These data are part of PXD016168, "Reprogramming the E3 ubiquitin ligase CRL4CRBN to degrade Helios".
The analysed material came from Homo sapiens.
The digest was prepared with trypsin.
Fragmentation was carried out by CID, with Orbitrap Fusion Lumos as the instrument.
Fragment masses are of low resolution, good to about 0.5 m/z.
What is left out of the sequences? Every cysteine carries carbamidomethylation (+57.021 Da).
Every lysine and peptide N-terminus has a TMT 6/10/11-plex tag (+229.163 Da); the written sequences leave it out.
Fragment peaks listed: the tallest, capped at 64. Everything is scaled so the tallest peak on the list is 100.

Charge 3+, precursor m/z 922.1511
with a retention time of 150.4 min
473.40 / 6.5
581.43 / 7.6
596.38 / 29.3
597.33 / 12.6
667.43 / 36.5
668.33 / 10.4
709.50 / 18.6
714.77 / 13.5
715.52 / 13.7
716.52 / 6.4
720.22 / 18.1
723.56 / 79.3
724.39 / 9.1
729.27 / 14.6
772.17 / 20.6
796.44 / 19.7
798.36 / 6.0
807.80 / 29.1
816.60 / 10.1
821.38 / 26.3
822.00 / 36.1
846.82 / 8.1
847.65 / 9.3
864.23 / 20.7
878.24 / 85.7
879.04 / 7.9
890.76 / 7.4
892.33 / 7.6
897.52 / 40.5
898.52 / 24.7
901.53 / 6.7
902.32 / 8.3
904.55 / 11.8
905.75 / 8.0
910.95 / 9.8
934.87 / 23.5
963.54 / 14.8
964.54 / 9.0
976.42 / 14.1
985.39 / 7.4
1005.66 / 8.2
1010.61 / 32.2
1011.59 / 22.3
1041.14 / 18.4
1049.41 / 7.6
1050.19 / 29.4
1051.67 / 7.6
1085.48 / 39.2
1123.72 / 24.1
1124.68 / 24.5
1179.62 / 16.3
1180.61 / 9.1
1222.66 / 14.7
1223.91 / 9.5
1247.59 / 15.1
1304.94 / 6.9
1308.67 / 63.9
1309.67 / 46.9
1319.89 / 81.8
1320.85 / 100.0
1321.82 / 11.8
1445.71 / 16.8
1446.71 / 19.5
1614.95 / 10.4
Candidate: DQLQ[Deamidated]TFSEEHPVLLTEAPLNPR
How sure: moderate, 80%
Alternatives: DQ[Deamidated]LQTFSEEHPVLLTEAPLNPR (very low, 15%)
Too few site-determining ions to place the modification firmly.
Annotation (top candidate):
473.40 / 6.5 b2
581.43 / 7.6 ?
596.38 / 29.3 y5
597.33 / 12.6 y5 iso1
667.43 / 36.5 y6
668.33 / 10.4 y6 iso1
709.50 / 18.6 ?
714.77 / 13.5 ?
715.52 / 13.7 b4
716.52 / 6.4 b4 iso1
720.22 / 18.1 ?
723.56 / 79.3 b10++
724.39 / 9.1 ?
729.27 / 14.6 y13++
772.17 / 20.6 b11++
796.44 / 19.7 y7
798.36 / 6.0 b5-H2O
807.80 / 29.1 y21+++
816.60 / 10.1 b5
821.38 / 26.3 b12++
822.00 / 36.1 ?
846.82 / 8.1 ?
847.65 / 9.3 ?
864.23 / 20.7 ?
878.24 / 85.7 b13++
879.04 / 7.9 ?
890.76 / 7.4 ?
892.33 / 7.6 ?
897.52 / 40.5 y8
898.52 / 24.7 y8 iso1
901.53 / 6.7 y16++
902.32 / 8.3 ?
904.55 / 11.8 ?
905.75 / 8.0 ?
910.95 / 9.8 ?
934.87 / 23.5 b14++
963.54 / 14.8 b6
964.54 / 9.0 b6 iso1
976.42 / 14.1 ?
985.39 / 7.4 b15++
1005.66 / 8.2 ?
1010.61 / 32.2 y9
1011.59 / 22.3 y9 iso1
1041.14 / 18.4 ?
1049.41 / 7.6 b16++
1050.19 / 29.4 ?
1051.67 / 7.6 ?
1085.48 / 39.2 b17++
1123.72 / 24.1 y10
1124.68 / 24.5 b18-H2O++
1179.62 / 16.3 b8
1180.61 / 9.1 b8 iso1
1222.66 / 14.7 y11
1223.91 / 9.5 ?
1247.59 / 15.1 b20++
1304.94 / 6.9 ?
1308.67 / 63.9 b9
1309.67 / 46.9 b9 iso1
1319.89 / 81.8 y12
1320.85 / 100.0 ?
1321.82 / 11.8 ?
1445.71 / 16.8 b10
1446.71 / 19.5 ?
1614.95 / 10.4 ?